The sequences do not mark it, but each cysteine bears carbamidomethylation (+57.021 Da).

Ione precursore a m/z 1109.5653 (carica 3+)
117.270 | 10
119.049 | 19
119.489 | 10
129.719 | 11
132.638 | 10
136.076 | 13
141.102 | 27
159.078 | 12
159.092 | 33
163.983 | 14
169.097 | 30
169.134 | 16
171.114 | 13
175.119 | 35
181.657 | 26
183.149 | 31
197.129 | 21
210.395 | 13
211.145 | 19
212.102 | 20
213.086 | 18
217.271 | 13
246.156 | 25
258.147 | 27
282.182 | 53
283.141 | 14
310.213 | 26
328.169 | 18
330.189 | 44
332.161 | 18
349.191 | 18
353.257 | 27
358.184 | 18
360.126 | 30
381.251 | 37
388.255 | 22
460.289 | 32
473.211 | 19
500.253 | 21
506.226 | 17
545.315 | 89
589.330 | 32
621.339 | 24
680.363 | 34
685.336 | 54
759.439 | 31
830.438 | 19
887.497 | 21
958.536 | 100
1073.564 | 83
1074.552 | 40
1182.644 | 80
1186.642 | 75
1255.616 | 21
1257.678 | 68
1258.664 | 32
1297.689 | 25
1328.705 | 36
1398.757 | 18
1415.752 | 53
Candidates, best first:
1. LM[Oxidation]AGAGPAPM[Oxidation]LAAAAGWQTLSAALDAQAVELTAR (90%)
Intensity explained: 45% | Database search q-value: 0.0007 | Measured neutral mass: 3325.674 Da
Annotated peaks:
117.270 | 10 n/a
119.049 | 19 n/a
119.489 | 10 n/a
129.719 | 11 n/a
132.638 | 10 n/a
136.076 | 13 n/a
141.102 | 27 n/a
159.078 | 12 n/a
159.092 | 33 imm W
163.983 | 14 n/a
169.097 | 30 n/a
169.134 | 16 n/a
171.114 | 13 n/a
175.119 | 35 y1
181.657 | 26 n/a
183.149 | 31 n/a
197.129 | 21 b2-CH4SO
210.395 | 13 n/a
211.145 | 19 n/a
212.102 | 20 n/a
213.086 | 18 n/a
217.271 | 13 n/a
246.156 | 25 y2
258.147 | 27 n/a
282.182 | 53 n/a
283.141 | 14 int(GAGP)
310.213 | 26 n/a
328.169 | 18 n/a
330.189 | 44 n/a
332.161 | 18 b3
349.191 | 18 n/a
353.257 | 27 n/a
358.184 | 18 n/a
360.126 | 30 n/a
381.251 | 37 n/a
388.255 | 22 n/a
460.289 | 32 y4
473.211 | 19 int(GWQT)
500.253 | 21 int(PM[Oxidation]LAA)
506.226 | 17 n/a
545.315 | 89 n/a
589.330 | 32 y5
621.339 | 24 b8-CH4SO
680.363 | 34 n/a
685.336 | 54 b8
759.439 | 31 y7
830.438 | 19 n/a
887.497 | 21 y8
958.536 | 100 y9
1073.564 | 83 y10
1074.552 | 40 n/a
1182.644 | 80 n/a
1186.642 | 75 y11
1255.616 | 21 b14
1257.678 | 68 y12
1258.664 | 32 n/a
1297.689 | 25 n/a
1328.705 | 36 y13
1398.757 | 18 n/a
1415.752 | 53 y14

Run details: organism=Mycobacterium tuberculosis H37Rv. Protease used: trypsin. Instrument: Orbitrap Eclipse.